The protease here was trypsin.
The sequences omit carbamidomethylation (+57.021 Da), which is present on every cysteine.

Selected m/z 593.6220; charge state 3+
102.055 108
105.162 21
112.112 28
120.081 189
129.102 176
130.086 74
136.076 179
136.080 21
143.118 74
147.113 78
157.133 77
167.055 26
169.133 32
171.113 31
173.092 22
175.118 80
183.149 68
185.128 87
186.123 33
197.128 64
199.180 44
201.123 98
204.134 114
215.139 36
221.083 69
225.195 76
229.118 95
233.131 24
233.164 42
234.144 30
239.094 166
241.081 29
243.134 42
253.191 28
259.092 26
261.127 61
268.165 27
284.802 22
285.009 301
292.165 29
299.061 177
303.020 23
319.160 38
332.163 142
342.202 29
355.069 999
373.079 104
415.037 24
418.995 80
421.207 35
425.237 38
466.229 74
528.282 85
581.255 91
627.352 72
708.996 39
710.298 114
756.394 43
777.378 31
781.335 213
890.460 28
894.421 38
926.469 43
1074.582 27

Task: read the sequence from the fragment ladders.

Since the precursor at m/z 593.6220 has charge 3+, its neutral mass is 1777.844 Da.

y ladder, read from the C-terminal end, beginning with water plus a proton (19.018):
y1 147.113: +128.095 = K
y2 204.134: +57.021 = G
y3 319.160: +115.026 = D
y4 466.229: +147.069 = F
y5 581.255: +115.026 = D
y6 710.298: +129.043 = E
y7 781.335: +71.037 = A
y8 894.421: +113.086 = L/I
Last y -> MH+ (whole peptide): 884.43 = a stretch of undetermined residues

With a proton (1.007) as the starting point, the b ladder from the N-terminus reads:
b2 261.127: +260.120 = a gap, perhaps L/I + M(+15.99), or P + Y
b3 332.163: +71.036 = A
b5 528.282: +196.119 = a gap, perhaps P + V
b6 627.352: +99.070 = V
b7 756.394: +129.042 = E

The complement of y 894.421 lies 129.04 from b 756.394: E

Combined: [260.120]A[196.119]VEELAEDFDGK. These steps give only the mass of each gap. L = Leu or Ile.

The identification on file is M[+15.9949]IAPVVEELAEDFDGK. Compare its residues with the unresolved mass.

- M[+15.9949]I: calculated 260.119, observed 260.120
- PV: calculated 196.121, observed 196.119
Total: 1777.844 Da calculated, 1777.844 Da from the precursor.

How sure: 99%
Fragment matches:
| m/z | ion |
|---|---|
| 102.055 | Imm-E |
| 120.081 | Imm-F |
| 129.102 | y1-H2O |
| 130.086 | y1-NH3 |
| 147.113 | y1 |
| 186.123 | y2-H2O |
| 197.128 | b2-CH4SO |
| 204.134 | y2 |
| 233.131 | a2 |
| 261.127 | b2 |
| 268.165 | b3-CH4SO |
| 319.160 | y3 |
| 332.163 | b3 |
| 425.237 | int(PVVE) |
| 466.229 | y4 |
| 528.282 | b5 |
| 581.255 | y5 |
| 627.352 | b6 |
| 710.298 | y6 |
| 756.394 | b7 |
| 781.335 | y7 |
| 894.421 | y8 |